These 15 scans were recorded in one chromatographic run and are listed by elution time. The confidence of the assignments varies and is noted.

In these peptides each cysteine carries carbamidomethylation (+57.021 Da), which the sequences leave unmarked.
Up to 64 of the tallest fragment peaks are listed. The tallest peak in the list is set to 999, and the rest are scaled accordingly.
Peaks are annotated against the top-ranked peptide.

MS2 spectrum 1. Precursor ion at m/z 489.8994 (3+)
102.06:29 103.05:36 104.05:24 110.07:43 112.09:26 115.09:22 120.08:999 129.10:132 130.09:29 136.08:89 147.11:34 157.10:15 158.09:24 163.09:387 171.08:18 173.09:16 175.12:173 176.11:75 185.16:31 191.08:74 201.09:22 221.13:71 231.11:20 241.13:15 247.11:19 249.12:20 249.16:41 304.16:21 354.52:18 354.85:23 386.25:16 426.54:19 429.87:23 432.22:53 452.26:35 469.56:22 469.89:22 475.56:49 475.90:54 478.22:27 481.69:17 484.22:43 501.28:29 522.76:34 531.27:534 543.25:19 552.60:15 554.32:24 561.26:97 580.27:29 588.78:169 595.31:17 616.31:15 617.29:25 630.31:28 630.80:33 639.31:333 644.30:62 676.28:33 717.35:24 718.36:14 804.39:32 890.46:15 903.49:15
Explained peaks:
* 175.12 = y1
* 304.16 = y2
* 432.22 = y3
* 561.26 = y4
* 676.28 = y5
* 804.39 = y6
* 531.27 = y8^2
* 354.52 = y8^3
* 588.78 = y9^2
* 639.31 = y10^2
* 426.54 = y10^3
* 191.08 = b1
* 158.09 = y1-NH3
* 543.25 = y4-H2O
* 522.76 = y8-NH3^2
* 580.27 = y9-NH3^2
* 630.31 = y10-H2O^2
* 630.80 = y10-NH3^2
* 163.09 = a1
* 484.22 = precursor-NH3^3
* 386.25 = int TRK
* 501.28 = int DTRK
* 102.06 = imm E
* 112.09 = imm R-NH3
* 120.08 = imm F
* 354.85 = y8^3 isotope
Putative peptide: (carb)-FTDTRKDEQER (prob. 0.99)

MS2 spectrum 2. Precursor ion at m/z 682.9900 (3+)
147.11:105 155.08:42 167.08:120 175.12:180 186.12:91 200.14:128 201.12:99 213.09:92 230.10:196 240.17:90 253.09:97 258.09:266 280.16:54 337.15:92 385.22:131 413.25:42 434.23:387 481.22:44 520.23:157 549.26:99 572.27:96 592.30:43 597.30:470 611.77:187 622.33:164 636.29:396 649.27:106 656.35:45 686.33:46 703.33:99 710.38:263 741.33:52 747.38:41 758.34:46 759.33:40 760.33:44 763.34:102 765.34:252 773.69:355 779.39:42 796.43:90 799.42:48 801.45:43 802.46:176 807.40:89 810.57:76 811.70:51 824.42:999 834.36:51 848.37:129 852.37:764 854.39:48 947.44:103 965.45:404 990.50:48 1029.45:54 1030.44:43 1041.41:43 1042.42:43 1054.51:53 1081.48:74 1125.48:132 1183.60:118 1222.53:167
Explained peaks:
* 175.12 = y1
* 434.23 = y4
* 549.26 = y5
* 636.29 = y6
* 765.34 = y7
* 852.37 = y8
* 965.45 = y9
* 1125.48 = y10
* 1222.53 = y11
* 611.77 = y11^2
* 385.22 = b3
* 597.30 = b5
* 710.38 = b6
* 824.42 = b7
* 834.36 = y8-H2O
* 947.44 = y9-H2O
* 807.40 = b7-NH3
* 796.43 = a7
* 201.12 = int LS
* 213.09 = int DP
* 230.10 = int PC-CO
* 258.09 = int PC
Putative peptide: LRDPDINPCLSESDASTR isolated at M+1 (prob. 0.90)

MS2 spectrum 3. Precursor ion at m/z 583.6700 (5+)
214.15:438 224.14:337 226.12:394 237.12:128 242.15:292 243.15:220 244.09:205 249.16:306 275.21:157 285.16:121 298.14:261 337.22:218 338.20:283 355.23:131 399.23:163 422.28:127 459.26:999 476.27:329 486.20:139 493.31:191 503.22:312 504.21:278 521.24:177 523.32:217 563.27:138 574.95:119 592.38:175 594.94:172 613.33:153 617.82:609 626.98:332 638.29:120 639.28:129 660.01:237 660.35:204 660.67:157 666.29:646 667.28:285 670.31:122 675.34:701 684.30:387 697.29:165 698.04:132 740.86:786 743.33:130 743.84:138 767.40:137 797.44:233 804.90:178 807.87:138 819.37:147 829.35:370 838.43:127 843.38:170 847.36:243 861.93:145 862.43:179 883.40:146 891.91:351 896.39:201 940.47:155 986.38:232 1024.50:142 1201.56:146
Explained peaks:
* 275.21 = y2
* 422.28 = y3
* 523.32 = y4
* 797.44 = y6
* 399.23 = y6^2
* 1201.56 = y10
* 807.87 = y13^2
* 843.38 = y14^2
* 891.91 = y15^2
* 594.94 = y15^3
* 521.24 = b5
* 684.30 = b6
* 847.36 = b7
* 883.40 = y15-NH3^2
* 503.22 = b5-H2O
* 504.21 = b5-NH3
* 666.29 = b6-H2O
* 829.35 = b7-H2O
* 819.37 = a7
* 298.14 = int PAE
* 697.29 = int PAEFHD
Putative peptide: QATYGYYLGNPAEFHDSSDHHTFKK isolated at M+1 (prob. 0.85); alternatively QATYGYYLGN(deam)PAEFHDSSDHHTFKK (prob. 0.05)
The extra dalton could be deamidation or an isotope peak.

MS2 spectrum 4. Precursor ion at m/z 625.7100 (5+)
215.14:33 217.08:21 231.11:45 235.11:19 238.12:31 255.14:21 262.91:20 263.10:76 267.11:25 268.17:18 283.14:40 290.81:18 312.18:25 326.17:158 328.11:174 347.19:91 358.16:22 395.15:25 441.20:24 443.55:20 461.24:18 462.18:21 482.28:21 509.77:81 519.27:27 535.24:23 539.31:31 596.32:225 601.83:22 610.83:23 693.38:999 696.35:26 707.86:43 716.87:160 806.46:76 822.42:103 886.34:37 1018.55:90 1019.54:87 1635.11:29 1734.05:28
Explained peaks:
* 312.18 = y2
* 482.28 = y4
* 539.31 = y5
* 596.32 = y6
* 693.38 = y7
* 347.19 = y7^2
* 806.46 = y8
* 461.24 = y9^2
* 1018.55 = y10
* 509.77 = y10^2
* 610.83 = b11^2
* 716.87 = b13^2
* 822.42 = b15^2
* 601.83 = b11-H2O^2
* 707.86 = b13-H2O^2
* 215.14 = a2
* 235.11 = int FD-CO
* 263.10 = int FD
* 283.14 = int PQG
* 326.17 = int PDL
* 328.11 = int DPD
* 441.20 = int DPDL
* 519.27 = int PGGGLH
Putative peptide: ELRPQGSARPQPDPNAEFDPDLPGGGLHR isolated at M+1 (prob. 0.60); alternatively ELRPQGSARPQPDPN(deam)AEFDPDLPGGGLHR (prob. 0.30)

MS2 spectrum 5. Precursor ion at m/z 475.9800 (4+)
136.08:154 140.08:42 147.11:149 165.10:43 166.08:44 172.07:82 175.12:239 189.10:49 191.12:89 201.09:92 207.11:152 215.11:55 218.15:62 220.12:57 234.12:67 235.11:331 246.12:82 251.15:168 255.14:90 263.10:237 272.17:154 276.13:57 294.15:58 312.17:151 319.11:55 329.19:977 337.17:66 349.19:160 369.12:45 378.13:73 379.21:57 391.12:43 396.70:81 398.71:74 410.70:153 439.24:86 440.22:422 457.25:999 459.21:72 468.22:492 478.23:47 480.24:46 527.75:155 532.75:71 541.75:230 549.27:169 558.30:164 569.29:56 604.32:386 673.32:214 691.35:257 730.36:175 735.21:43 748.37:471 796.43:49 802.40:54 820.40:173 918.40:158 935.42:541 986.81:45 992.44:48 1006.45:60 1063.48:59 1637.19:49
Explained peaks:
* 175.12 = y1
* 272.17 = y2
* 329.19 = y3
* 165.10 = y3^2
* 457.25 = y4
* 604.32 = y5
* 691.35 = y6
* 748.37 = y7
* 558.30 = b5
* 673.32 = b6
* 337.17 = b6^2
* 820.40 = b7
* 410.70 = b7^2
* 935.42 = b8
* 468.22 = b8^2
* 541.75 = b9^2
* 255.14 = y2-NH3
* 312.17 = y3-NH3
* 439.24 = y4-H2O
* 440.22 = y4-NH3
* 294.15 = y5-NH3^2
* 730.36 = y7-H2O
* 1063.48 = y10-H2O
* 918.40 = b8-NH3
* 459.21 = b8-H2O^2
* 532.75 = b9-H2O^2
* 207.11 = int SF-CO
* 235.11 = int SF
* 263.10 = int DF
* 276.13 = int FQ
* 378.13 = int DDF
Putative peptide: RKGTDDFDFAGSFQGPR (prob. 0.99)

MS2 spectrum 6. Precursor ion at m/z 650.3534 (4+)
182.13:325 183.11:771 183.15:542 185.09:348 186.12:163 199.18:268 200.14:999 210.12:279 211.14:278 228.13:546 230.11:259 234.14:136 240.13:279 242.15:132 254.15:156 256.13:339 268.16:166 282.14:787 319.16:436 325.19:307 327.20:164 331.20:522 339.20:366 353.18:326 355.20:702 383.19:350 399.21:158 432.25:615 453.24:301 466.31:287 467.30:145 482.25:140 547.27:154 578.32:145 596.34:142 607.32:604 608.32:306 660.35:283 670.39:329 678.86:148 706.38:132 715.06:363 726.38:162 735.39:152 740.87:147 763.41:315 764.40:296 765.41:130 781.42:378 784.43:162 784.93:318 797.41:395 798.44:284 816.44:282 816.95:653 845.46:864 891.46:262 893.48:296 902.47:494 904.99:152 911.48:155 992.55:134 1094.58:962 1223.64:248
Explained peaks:
* 234.14 = y2
* 331.20 = y3
* 432.25 = y4
* 547.27 = y5
* 660.35 = y6
* 797.41 = y7
* 399.21 = y7^2
* 1094.58 = y10
* 1223.64 = y11
* 845.46 = y15^2
* 228.13 = b2
* 781.42 = b9
* 893.48 = y8-NH3
* 210.12 = b2-H2O
* 282.14 = b3-NH3
* 353.18 = b4-NH3
* 607.32 = b7-H2O
* 706.38 = b8-H2O
* 763.41 = b9-H2O
* 764.40 = b9-NH3
* 891.46 = b10-H2O
* 200.14 = a2
* 183.15 = int PL-CO
* 185.09 = int SP
* 211.14 = int PL
* 230.11 = int AAS
* 242.15 = int LQ
* 256.13 = int ASP
* 268.16 = int PAV
* 325.19 = int PAVG
* 339.20 = int QPL
* 355.20 = int KEP
* 453.24 = int PAVGQ
* 467.30 = int PLQK
* 596.34 = int PLQKE
Putative peptide: QVAASPAVGQPLQKEPSLHLDTPSK (prob. 0.90)

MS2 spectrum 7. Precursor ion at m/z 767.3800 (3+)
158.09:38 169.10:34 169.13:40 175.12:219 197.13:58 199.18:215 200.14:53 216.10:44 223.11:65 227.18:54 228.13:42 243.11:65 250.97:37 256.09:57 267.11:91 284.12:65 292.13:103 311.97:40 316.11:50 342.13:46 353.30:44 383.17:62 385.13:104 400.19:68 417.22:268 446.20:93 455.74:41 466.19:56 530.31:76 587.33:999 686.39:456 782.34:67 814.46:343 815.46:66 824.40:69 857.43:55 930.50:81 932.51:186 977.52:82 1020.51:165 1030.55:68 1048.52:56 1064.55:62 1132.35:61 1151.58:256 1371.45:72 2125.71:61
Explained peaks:
* 175.12 = y1
* 417.22 = y3
* 530.31 = y4
* 587.33 = y5
* 686.39 = y6
* 814.46 = y7
* 977.52 = y8
* 1064.55 = y9
* 1151.58 = y10
* 227.18 = b2
* 857.43 = b10
* 1020.51 = b11
* 158.09 = y1-NH3
* 400.19 = y3-NH3
* 199.18 = a2
* 200.14 = int QV-CO
* 216.10 = int QS
* 228.13 = int QV
* 243.11 = int NQ
* 292.13 = int YQ
* 446.20 = int PGYQ
* 466.19 = int YQSS
Putative peptide: LLGSSASSPGYQSSYQVGINQR isolated at M+1 (prob. 0.80); alternatively LLGSSASSPGYQ(deam)SSYQVGINQR (prob. 0.10)
The extra dalton could be deamidation or an isotope peak.

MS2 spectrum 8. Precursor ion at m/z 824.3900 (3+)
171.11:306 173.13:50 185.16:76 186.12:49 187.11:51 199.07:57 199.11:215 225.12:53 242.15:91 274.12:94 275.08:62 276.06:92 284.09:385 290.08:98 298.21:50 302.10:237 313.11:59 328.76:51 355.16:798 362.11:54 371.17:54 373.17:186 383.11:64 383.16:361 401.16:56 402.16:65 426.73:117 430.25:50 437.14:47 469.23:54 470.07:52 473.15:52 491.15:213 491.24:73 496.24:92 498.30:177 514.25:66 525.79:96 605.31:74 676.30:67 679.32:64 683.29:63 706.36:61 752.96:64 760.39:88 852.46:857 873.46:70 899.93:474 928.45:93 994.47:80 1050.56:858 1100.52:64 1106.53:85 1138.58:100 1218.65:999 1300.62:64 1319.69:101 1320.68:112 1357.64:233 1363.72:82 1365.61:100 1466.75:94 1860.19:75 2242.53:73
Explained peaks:
* 498.30 = y4
* 852.46 = y7
* 426.73 = y7^2
* 1050.56 = y9
* 525.79 = y9^2
* 1218.65 = y11
* 1319.69 = y12
* 1466.75 = y13
* 302.10 = b3
* 401.16 = b4
* 514.25 = b5
* 284.09 = b3-H2O
* 383.16 = b4-H2O
* 496.24 = b5-H2O
* 373.17 = a4
* 171.11 = int TP-CO
* 199.11 = int TP
* 275.08 = int NC
* 290.08 = int CE
* 355.16 = int PQE
* 362.11 = int SNC
* 491.15 = int SNCE
Putative peptide: EGDVLSNCEFTPAPTPQEHLTK isolated at M+1 (prob. 0.90)

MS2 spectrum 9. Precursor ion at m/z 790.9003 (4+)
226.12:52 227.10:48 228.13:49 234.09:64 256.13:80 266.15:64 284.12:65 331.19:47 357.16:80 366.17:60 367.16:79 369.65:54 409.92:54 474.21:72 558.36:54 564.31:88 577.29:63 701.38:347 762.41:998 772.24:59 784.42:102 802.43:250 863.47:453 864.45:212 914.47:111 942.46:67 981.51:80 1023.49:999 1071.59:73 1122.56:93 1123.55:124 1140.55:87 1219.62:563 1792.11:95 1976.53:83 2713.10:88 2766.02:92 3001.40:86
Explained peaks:
* 564.31 = y4
* 762.41 = y6
* 863.47 = y7
* 1023.49 = y8
* 1122.56 = y9
* 1219.62 = y10
* 701.38 = b7
* 802.43 = b8
* 228.13 = b5-H2O^2
* 784.42 = b8-H2O
* 1140.55 = b22-H2O^2
* 227.10 = int PE
* 256.13 = int GPT
* 357.16 = int PVC
* 1123.55 = y9 isotope
Putative peptide: KVSGTLDTPEKTVDSQGPTPVCTPTFLER (prob. 0.90)

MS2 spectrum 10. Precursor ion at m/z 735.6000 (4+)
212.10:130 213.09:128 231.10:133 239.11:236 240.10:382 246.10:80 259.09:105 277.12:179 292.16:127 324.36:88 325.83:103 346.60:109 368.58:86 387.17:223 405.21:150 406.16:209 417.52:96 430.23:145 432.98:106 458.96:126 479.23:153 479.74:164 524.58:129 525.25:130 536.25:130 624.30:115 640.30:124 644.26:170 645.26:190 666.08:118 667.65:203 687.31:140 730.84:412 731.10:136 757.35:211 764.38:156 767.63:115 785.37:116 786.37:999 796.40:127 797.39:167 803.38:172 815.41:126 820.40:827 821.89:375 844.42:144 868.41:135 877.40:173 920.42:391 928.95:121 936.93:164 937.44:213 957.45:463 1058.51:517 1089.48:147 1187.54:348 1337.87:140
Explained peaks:
* 405.21 = y3
* 536.25 = y4
* 820.40 = y7
* 957.45 = y8
* 479.23 = y8^2
* 1058.51 = y9
* 1187.54 = y10
* 687.31 = y11^2
* 786.37 = y13^2
* 524.58 = y13^3
* 821.89 = y14^2
* 936.93 = y16^2
* 667.65 = y17^3
* 937.44 = y23^3
* 803.38 = y7-NH3
* 877.40 = y15-H2O^2
* 239.11 = b2-H2O
* 240.10 = b2-NH3
* 387.17 = b3-NH3
* 644.26 = b5-H2O
* 645.26 = b5-NH3
* 757.35 = b6-H2O
* 920.42 = b7-H2O
* 525.25 = b8-NH3^2
* 640.30 = b10-NH3^2
* 730.84 = precursor-H2O^4
* 731.10 = precursor-NH3^4
* 213.09 = int TE-H2O
* 231.10 = int TE
* 259.09 = int EE
* 277.12 = int FE
* 292.16 = int YK
* 406.16 = int FEE
* 430.23 = int KTEA
* 479.74 = y8^2 isotope
Putative peptide: QQFEELYKTEAPTWETHGNLMTER isolated at M+1 (prob. 0.90)

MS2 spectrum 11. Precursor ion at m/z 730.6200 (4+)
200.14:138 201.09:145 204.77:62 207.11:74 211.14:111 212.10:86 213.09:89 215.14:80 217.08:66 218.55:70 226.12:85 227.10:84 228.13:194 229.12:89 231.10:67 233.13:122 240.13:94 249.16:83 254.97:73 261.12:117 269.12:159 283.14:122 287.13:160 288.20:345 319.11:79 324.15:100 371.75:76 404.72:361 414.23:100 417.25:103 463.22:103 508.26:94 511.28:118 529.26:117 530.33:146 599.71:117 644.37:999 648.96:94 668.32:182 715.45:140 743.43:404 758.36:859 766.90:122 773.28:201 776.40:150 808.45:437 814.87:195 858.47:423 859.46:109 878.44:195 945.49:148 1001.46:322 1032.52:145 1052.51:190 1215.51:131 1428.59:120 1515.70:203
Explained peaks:
* 288.20 = y2
* 417.25 = y3
* 530.33 = y4
* 644.37 = y5
* 743.43 = y6
* 858.47 = y7
* 945.49 = y8
* 1032.52 = y9
* 1515.70 = y13
* 758.36 = y13^2
* 287.13 = b3
* 508.26 = b10^2
* 269.12 = b3-H2O
* 200.14 = int NL-CO
* 227.10 = int PE
* 228.13 = int NL
* 229.12 = int LD
* 324.15 = int PPE
* 414.23 = int LGDK
Putative peptide: GTQLGDKLDSFIKPPECSSDVNLELR isolated at M+1 (prob. 0.90)

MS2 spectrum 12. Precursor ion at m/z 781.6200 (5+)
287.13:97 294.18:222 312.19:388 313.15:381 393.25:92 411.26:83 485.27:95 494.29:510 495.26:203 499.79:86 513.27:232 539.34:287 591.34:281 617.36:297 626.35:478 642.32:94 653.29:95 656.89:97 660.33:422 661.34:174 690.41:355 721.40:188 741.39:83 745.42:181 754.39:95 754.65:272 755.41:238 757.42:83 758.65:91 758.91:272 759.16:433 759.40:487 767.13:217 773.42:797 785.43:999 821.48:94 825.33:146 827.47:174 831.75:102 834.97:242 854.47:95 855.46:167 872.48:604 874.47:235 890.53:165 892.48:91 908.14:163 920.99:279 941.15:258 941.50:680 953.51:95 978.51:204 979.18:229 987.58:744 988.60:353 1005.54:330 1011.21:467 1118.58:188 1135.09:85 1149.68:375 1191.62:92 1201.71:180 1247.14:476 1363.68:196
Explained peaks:
* 617.36 = y5
* 656.89 = y11^2
* 721.40 = y12^2
* 785.43 = y14^2
* 834.97 = y15^2
* 892.48 = y16^2
* 920.99 = y17^2
* 978.51 = y18^2
* 941.50 = y27^3
* 979.18 = y28^3
* 513.27 = b5
* 626.35 = b6
* 773.42 = b7
* 872.48 = b8
* 1118.58 = b22^2
* 827.47 = y7-H2O
* 591.34 = y10-H2O^2
* 495.26 = b5-H2O
* 755.41 = b7-H2O
* 854.47 = b8-H2O
* 855.46 = b8-NH3
* 485.27 = a5
* 294.18 = int PLT-H2O
* 312.19 = int PLT
* 313.15 = int PNT
* 411.26 = int VPLT
Putative peptide: IPNTSLFVPLTVKPQ(deam)GPSADGDVGAELTRPLDKNEVK (prob. 0.50); alternatively IPNTSLFVPLTVKPQGPSADGDVGAELTRPLDKNEVK isolated at M+1 (prob. 0.40)
The extra dalton could be deamidation or an isotope peak.

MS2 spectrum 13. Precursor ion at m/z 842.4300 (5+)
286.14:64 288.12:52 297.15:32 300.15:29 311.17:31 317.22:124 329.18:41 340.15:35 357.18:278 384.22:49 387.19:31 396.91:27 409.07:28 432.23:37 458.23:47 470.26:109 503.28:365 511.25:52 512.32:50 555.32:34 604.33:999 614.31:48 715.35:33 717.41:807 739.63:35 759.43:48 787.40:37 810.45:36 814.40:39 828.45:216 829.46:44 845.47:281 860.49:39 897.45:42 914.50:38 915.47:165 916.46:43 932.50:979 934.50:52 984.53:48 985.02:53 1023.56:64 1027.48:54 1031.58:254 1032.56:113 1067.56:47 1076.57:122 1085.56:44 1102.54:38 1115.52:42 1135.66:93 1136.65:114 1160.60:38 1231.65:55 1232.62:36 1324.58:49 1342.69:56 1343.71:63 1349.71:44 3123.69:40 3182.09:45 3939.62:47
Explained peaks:
* 317.22 = y3
* 503.28 = y5
* 604.33 = y6
* 717.41 = y7
* 845.47 = y8
* 932.50 = y9
* 1031.58 = y10
* 1160.60 = y11
* 1231.65 = y12
* 357.18 = b3
* 470.26 = b4
* 1067.56 = b19^2
* 828.45 = y8-NH3
* 914.50 = y9-H2O
* 915.47 = y9-NH3
* 1342.69 = y13-H2O
* 340.15 = b3-NH3
* 329.18 = a3
* 286.14 = int GEV
* 288.12 = int TGE
* 300.15 = int LQ(deam)G
* 387.19 = int AEVS
Putative peptide: LQDLQ(deam)GEKDALHSEKQQIATEKQDLEAEVSQLTGEVAK (prob. 0.25); alternatively LQDLQGEKDALHSEKQQIATEKQ(deam)DLEAEVSQLTGEVAK (prob. 0.20); alternatively LQDLQGEKDALHSEKQ(deam)QIATEKQDLEAEVSQLTGEVAK (prob. 0.15); alternatively LQDLQGEKDALHSEKQQ(deam)IATEKQDLEAEVSQLTGEVAK (prob. 0.15)
The doubt is over which residue is modified.

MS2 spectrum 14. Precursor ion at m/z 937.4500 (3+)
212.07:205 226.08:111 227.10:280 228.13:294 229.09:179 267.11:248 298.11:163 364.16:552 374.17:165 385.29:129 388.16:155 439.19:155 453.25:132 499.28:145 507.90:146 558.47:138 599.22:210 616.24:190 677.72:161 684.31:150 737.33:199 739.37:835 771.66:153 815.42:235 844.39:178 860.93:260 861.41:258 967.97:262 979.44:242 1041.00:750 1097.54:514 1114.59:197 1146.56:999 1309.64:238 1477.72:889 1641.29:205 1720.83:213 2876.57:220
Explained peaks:
* 364.16 = y3
* 737.33 = y6
* 979.44 = y8
* 1309.64 = y11
* 1477.72 = y13
* 739.37 = y13^2
* 1720.83 = y15
* 1041.00 = y18^2
* 1097.54 = y19^2
* 228.13 = b2
* 616.24 = b5
* 439.19 = b4-NH3
* 599.22 = b5-NH3
* 227.10 = int EP
* 229.09 = int NN
* 388.16 = int NCI
* 499.28 = int PATTK
Putative peptide: INNNCIFNVNEPATTKLEEMLGCK isolated at M+1 (prob. 0.90)

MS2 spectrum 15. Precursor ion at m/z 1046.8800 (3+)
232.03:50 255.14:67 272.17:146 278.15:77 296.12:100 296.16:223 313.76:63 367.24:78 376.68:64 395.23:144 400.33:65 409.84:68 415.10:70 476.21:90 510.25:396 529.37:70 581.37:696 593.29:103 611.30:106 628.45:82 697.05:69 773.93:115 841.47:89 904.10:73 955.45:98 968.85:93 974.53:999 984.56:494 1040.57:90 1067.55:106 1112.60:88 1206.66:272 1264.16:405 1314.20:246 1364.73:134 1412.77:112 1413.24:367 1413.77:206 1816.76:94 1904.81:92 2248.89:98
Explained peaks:
* 272.17 = y2
* 581.37 = y5
* 841.47 = y7
* 1067.55 = y9
* 773.93 = y13^2
* 984.56 = y17^2
* 1112.60 = y19^2
* 1206.66 = y21^2
* 1264.16 = y22^2
* 1412.77 = y25^2
* 611.30 = b6
* 255.14 = y2-NH3
* 296.12 = b3-H2O
* 593.29 = b6-H2O
* 278.15 = int PPT-H2O
* 296.16 = int PPT
* 395.23 = int PPTV
* 510.25 = int PPTVD
Putative peptide: ESPPTVDSTQQPNPLPLRLPEMEPLVPR isolated at M+1 (prob. 0.85)

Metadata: Sample organism: Homo sapiens. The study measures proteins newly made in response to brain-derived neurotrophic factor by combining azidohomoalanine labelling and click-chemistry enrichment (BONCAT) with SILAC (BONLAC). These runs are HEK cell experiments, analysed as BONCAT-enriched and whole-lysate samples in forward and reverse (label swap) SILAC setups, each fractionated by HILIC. Sample details: material: cultured cells; fraction: HILIC fraction 13. The sample was digested using trypsin. Fragmentation type: HCD.